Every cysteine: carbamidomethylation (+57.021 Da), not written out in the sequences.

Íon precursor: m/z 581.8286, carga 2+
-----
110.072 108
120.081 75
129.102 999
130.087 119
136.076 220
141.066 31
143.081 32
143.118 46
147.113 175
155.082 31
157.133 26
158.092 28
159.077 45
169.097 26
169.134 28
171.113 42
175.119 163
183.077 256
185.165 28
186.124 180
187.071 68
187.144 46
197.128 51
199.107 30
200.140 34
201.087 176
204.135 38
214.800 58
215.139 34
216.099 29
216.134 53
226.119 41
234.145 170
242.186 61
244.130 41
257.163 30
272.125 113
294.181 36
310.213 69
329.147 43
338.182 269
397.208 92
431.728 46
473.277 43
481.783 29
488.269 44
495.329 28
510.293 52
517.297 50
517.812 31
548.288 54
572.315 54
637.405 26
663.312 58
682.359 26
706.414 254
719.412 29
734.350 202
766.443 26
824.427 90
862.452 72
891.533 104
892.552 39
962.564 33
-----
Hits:
  (ac)-SAAGKPVLYSK | 0.99
Calculated monoisotopic mass: 1161.6394 Da
Share of listed intensity explained: 55%
Bonds covered: 8 of 10
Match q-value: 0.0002
Source protein: GST N-terminal domain-containing protein (BRADI_4g40178v3, A0A0Q3HU77)
Protein positions: 2-12
Order taken from the database: S1-A2, P6-V7
Explained peaks: 147.113 y1+ | 234.145 y2+ | 397.208 y3+ | 510.293 y4+ | 706.414 y6+ | 891.533 y8+ | 962.564 y9+ | 481.783 y9++ | 201.087 b2+ | 272.125 b3+ | 329.147 b4+ | 766.443 b8+ | 129.102 y1-H2O+ | 130.087 y1-NH3+ | 216.134 y2-H2O+ | 473.277 y9-NH3++ | 183.077 b2-H2O+ | 244.130 a3+ | 257.163 internal-AGK | 310.213 internal-PVL | 136.076 imm Y

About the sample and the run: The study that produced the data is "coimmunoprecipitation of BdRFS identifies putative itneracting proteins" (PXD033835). Organism: Brachypodium distachyon. Sample conditions: material: leaf; health: healthy; extract: co-immunoprecipitation eluate, in-gel trypsin digest. The enzyme used for digestion was trypsin. MS2 spectra: HCD, acquired on Q Exactive HF.